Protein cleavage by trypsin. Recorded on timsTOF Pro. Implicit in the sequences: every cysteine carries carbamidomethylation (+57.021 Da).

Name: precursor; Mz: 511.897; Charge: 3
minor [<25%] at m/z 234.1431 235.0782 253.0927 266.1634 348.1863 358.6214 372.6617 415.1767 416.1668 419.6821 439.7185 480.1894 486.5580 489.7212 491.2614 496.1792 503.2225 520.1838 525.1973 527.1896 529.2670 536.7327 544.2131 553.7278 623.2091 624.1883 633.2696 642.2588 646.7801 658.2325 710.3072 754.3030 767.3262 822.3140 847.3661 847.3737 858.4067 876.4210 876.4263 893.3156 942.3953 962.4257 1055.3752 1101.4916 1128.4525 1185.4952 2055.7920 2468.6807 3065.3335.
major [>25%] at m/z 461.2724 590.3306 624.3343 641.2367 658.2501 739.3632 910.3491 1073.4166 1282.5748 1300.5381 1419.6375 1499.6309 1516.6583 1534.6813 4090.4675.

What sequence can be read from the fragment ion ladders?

The uncharged mass of the precursor at m/z 511.897 (3+) is 1532.669 Da.

From the C-terminus, the y series, with water plus one proton (19.018) as its origin:
y2 234.1431: +215.1253 = a gap that could be K + S
y3 348.1863: +114.0432 = N
y4 461.2724: +113.0861 = L/I
y5 624.3343: +163.0619 = Y
y6 739.3632: +115.0289 = D
y7 876.4210: +137.0578 = H
y ion 1282.5748: +406.1538 = unidentified residues
y ion 1419.6375: +137.0627 = H
Step from the last y ion to MH+: 114.04 = N

b series from the N-terminal end, starting value H+ (1.007):
b ion 415.1767: +414.1694 = unidentified residues
b ion 658.2501: +243.0734 = a gap that could be D + Q, or E + N
b ion 910.3491: +252.0990 = a gap that could be D + H
b ion 1073.4166: +163.0675 = Y
b ion 1300.5381: +227.1215 = a gap that could be A + R, or L/I + N, or Q + V
What remains between the final b ion and the whole peptide (MH+, less water)? 215.13 = a gap that could be K + S

Across the two ladders, b 415.1767 to the complement of y 1282.5748: 163.07 = Y

Reading, N- to C-terminus: NHY{243.0734}HDYLN{215.1253} (unresolved stretches are given as masses). Read L as L or I.

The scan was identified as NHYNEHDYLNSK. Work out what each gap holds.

243.0734 = NE (calculated 243.086)
215.1253 = SK (calculated 215.127)
Its calculated mass is 1532.664 Da, and the precursor gives 1532.669.

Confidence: very likely
Labelled peaks:
234.1431	y2
235.0782	b2-NH3
253.0927	HD internal
348.1863	y3
415.1767	b3
461.2724	y4
496.1792	NEHD internal
544.2131	HYNE internal
624.3343	y5
633.2696	y10-NH3^2
641.2367	b5-NH3
642.2588	b10-NH3^2
658.2501	b5
710.3072	y11^2
739.3632	y6
858.4067	y7-H2O
876.4210	y7
893.3156	b7-NH3
910.3491	b7
1073.4166	b8
1101.4916	y9-H2O
1282.5748	y10
1300.5381	b10
1419.6375	y11